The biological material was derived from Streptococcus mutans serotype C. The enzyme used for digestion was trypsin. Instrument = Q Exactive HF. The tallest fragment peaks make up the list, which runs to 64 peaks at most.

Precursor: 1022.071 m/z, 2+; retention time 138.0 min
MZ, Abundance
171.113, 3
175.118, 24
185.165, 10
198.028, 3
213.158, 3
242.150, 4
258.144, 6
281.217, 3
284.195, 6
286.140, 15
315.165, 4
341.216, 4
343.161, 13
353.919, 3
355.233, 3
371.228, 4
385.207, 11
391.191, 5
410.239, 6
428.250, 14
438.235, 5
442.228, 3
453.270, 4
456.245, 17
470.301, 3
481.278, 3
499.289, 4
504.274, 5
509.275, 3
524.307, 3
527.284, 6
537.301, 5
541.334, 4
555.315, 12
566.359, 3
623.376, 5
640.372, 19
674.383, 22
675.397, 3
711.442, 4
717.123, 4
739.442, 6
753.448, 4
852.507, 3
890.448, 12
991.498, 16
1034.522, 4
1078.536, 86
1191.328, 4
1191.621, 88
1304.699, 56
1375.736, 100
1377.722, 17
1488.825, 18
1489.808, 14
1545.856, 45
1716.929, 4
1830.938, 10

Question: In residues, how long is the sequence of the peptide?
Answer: It has 20 residues.

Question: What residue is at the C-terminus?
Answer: Residue: arginine (R).

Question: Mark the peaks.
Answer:
| m/z | ion |
|---|---|
| 175.118 | y1 +R |
| 391.191 | y3 +TD |
| 504.274 | y4 +L |
| 674.383 | y6 +GL |
| 890.448 | y8 +SE |
| 991.498 | y9 +T |
| 1078.536 | y10 +S |
| 1191.621 | y11 +I |
| 1304.699 | y12 +I |
| 1375.736 | y13 +A |
| 1488.825 | y14 +I |
| 1545.856 | y15 +G |
| 213.158 | b2 +VL |
| 385.207 | b4 +N(+0.98)G |
| 555.315 | b6 +LG |
| 739.442 | b8 +IA |
| 852.507 | b9 +I |
| 537.301 | b6-18 |
| 185.165 | a2 |
| 711.442 | a8 |
| 171.113 | int. GL |
| 242.150 | int. GIA |
| 284.195 | int. LGI |
| 286.140 | int. LN(+0.98)G |
| 341.216 | int. GLGI |
| 343.161 | int. N(+0.98)GLG |
| 355.233 | int. LGIA |

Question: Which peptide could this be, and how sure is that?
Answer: VLN(+0.98)GLGIAIISTSEGLLTDR 90%

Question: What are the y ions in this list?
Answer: y1, y3, y4, y6, y8, y9, y10, y11, y12, y13, y14 and y15.